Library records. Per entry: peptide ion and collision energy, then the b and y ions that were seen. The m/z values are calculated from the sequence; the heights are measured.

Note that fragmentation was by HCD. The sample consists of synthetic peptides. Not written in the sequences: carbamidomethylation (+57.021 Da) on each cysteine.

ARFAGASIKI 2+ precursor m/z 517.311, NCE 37
  132.102   4.5 = y1+
  228.146   6.1 = b2+
  260.197   47.0 = y2+
  331.174   3.0 = b7++
  375.214   1.5 = b3+
  446.251   3.0 = b4+
  503.272   6.1 = b5+
  574.310   21.2 = b6+
  661.342   100.0 = b7+
  774.426   34.8 = b8+
  902.521   6.1 = b9+

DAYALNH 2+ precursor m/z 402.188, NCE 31
  156.077   100.0 = y1+
  187.071   30.0 = b2+
  270.120   67.0 = y2+
  309.156   5.0 = y5++
  350.135   7.0 = b3+
  383.204   36.0 = y3+
  454.241   69.0 = y4+
  617.304   22.0 = y5+

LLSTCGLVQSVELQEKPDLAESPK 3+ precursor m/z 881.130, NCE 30
  147.113   5.9 = y1+
  227.175   82.4 = b2+
  244.166   32.9 = y2+
  314.207   21.2 = b3+
  331.198   27.1 = y3+
  460.240   7.1 = y4+
  492.772   1.2 = y9++
  531.277   14.1 = y5+
  557.293   5.9 = y10++
  575.286   2.4 = b5+
  632.307   2.4 = b6+
  644.361   17.7 = y6+
  677.864   12.9 = y12++
  742.386   15.3 = y13++
  745.391   5.9 = b7+
  759.388   4.7 = y7+
  791.920   14.1 = y14++
  835.436   52.9 = y15++
  856.441   77.6 = y8+
  899.465   80.0 = y16++
  948.999   89.4 = y17++
  972.518   2.4 = b9+
  984.536   28.2 = y9+
  1005.541   24.7 = y18++
  1034.052   100.0 = y19++
  1113.579   22.4 = y10+
  1114.067   62.4 = y20++
  1156.096   4.7 = b21++
  1164.591   31.8 = y21++
  1199.612   12.9 = b22++
  1208.107   94.1 = y22++
  1241.637   20.0 = y11+
  1264.649   7.1 = y23++
  1354.721   16.5 = y12+
  1483.764   16.5 = y13+
  1582.832   4.7 = y14+
  1669.864   8.2 = y15+
  1797.923   2.4 = y16+
  1896.991   2.4 = y17+

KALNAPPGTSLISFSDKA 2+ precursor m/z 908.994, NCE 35
  200.139   17.7 = b2+
  218.150   53.2 = y2+
  313.223   32.2 = b3+
  333.177   21.0 = y3+
  420.209   32.2 = y4+
  427.266   9.7 = b4+
  498.303   88.7 = b5+
  525.801   1.6 = b11++
  567.277   17.7 = y5+
  595.356   17.7 = b6+
  611.819   3.2 = y12++
  654.309   48.4 = y6+
  660.346   43.5 = y13++
  692.409   3.2 = b7+
  767.393   14.5 = y7+
  850.478   4.8 = b9+
  864.470   3.2 = b17++
  880.477   6.5 = y8+
  937.510   11.3 = b10+
  967.509   8.1 = y9+
  1050.594   17.7 = b11+
  1068.557   3.2 = y10+
  1125.579   14.5 = y11+
  1163.678   9.7 = b12+
  1222.631   35.5 = y12+
  1250.710   3.2 = b13+
  1319.684   100.0 = y13+
  1390.721   8.1 = y14+
  1397.779   3.2 = b14+

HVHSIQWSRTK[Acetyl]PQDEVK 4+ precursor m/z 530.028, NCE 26
  147.113   16.0 = y1+
  187.600   2.0 = b3++
  231.116   10.0 = b4++
  237.135   3.0 = b2+
  246.181   22.0 = y2+
  287.658   16.0 = b5++
  351.688   30.0 = b6++
  358.185   3.0 = y6++
  374.194   4.0 = b3+
  375.224   3.0 = y3+
  444.727   2.0 = b7++
  461.226   16.0 = b4+
  468.249   16.0 = b11+++
  515.267   18.0 = y12+++
  543.287   3.0 = b13+++
  574.310   9.0 = b5+
  581.629   9.0 = b14+++
  581.972   9.0 = y14+++
  615.328   21.0 = y10++
  701.871   19.0 = b11++
  702.368   20.0 = b6+
  708.367   83.0 = y11++
  715.362   17.0 = y6+
  772.397   100.0 = y12++
  814.426   3.0 = b13++
  871.940   5.0 = b14++
  872.455   8.0 = y14++
  936.461   3.0 = b15++

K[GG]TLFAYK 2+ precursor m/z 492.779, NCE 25
  147.113   64.0 = y1+
  310.176   54.0 = y2+
  344.193   28.0 = b2+
  381.213   47.0 = y3+
  457.277   22.0 = b3+
  528.282   56.0 = y4+
  604.345   24.0 = b4+
  641.366   100.0 = y5+
  675.382   37.0 = b5+
  742.413   71.0 = y6+
  838.446   56.0 = b6+

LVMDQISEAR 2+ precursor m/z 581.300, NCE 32
  175.119   7.0 = y1+
  213.160   53.0 = b2+
  246.156   15.0 = y2+
  344.200   2.0 = b3+
  352.190   2.0 = y6++
  375.199   5.0 = y3+
  459.227   2.0 = b4+
  462.231   38.0 = y4+
  475.224   4.0 = y8++
  524.758   1.0 = y9++
  575.315   24.0 = y5+
  587.286   2.0 = b5+
  703.373   29.0 = y6+
  818.400   47.0 = y7+
  949.441   100.0 = y8+
  1048.509   8.0 = y9+

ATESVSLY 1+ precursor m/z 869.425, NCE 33
  173.092   100.0 = b2+
  182.081   17.4 = y1+
  295.165   23.9 = y2+
  302.135   32.6 = b3+
  382.197   4.3 = y3+
  389.167   65.2 = b4+
  488.235   10.9 = b5+
  575.267   13.0 = b6+

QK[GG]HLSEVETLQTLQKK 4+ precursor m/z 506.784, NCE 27
  147.113   31.0 = y1+
  275.208   13.0 = y2+
  309.203   14.0 = y5++
  311.177   2.0 = b4++
  354.693   6.0 = b5++
  371.204   3.0 = b2+
  373.232   17.0 = y6++
  403.266   15.0 = y3+
  419.214   4.0 = b6++
  429.774   10.0 = y7++
  468.749   12.0 = b7++
  480.298   20.0 = y8++
  506.291   64.0 = y13+++
  508.263   18.0 = b3+
  516.350   30.0 = y4+
  533.270   21.0 = b8++
  544.819   30.0 = y9++
  551.977   7.0 = y14+++
  583.794   40.0 = b9++
  594.353   37.0 = y10++
  617.398   100.0 = y5+
  632.690   11.0 = y15+++
  640.336   13.0 = b10++
  658.875   32.0 = y11++
  702.391   76.0 = y12++
  704.365   5.0 = b11++
  708.379   4.0 = b5+
  745.457   66.0 = y6+
  758.933   10.0 = y13++
  827.462   10.0 = y14++
  858.541   6.0 = y7+
  959.588   6.0 = y8+
  1166.580   3.0 = b9+

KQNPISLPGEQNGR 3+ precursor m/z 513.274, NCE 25
  291.174   2.0 = b5++
  302.146   1.0 = y5++
  334.690   6.0 = b6++
  346.183   2.0 = y3+
  371.204   3.0 = b3+
  379.183   100.0 = y7++
  435.725   3.0 = y8++
  468.257   4.0 = b4+
  474.242   5.0 = y4+
  581.341   3.0 = b5+
  603.284   4.0 = y5+
  660.306   14.0 = y6+
  668.373   14.0 = b6+
  757.359   51.0 = y7+
  781.457   28.0 = b7+
  957.475   6.0 = y9+

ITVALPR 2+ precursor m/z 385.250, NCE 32
  175.119   9.0 = y1+
  215.139   16.0 = b2+
  272.172   17.0 = y2+
  278.184   1.0 = y5++
  328.708   28.0 = y6++
  385.256   23.0 = y3+
  456.293   74.0 = y4+
  555.361   100.0 = y5+
  656.409   97.0 = y6+

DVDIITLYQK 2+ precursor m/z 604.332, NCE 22
  147.113   8.0 = y1+
  215.103   52.0 = b2+
  275.171   6.0 = y2+
  330.130   79.0 = b3+
  383.229   1.0 = y6++
  438.235   19.0 = y3+
  439.771   1.0 = y7++
  443.214   49.0 = b4+
  497.284   3.0 = y8++
  551.319   14.0 = y4+
  556.298   15.0 = b5+
  652.366   68.0 = y5+
  657.345   6.0 = b6+
  765.451   100.0 = y6+
  770.429   2.0 = b7+
  878.535   22.0 = y7+
  933.493   2.0 = b8+
  993.562   91.0 = y8+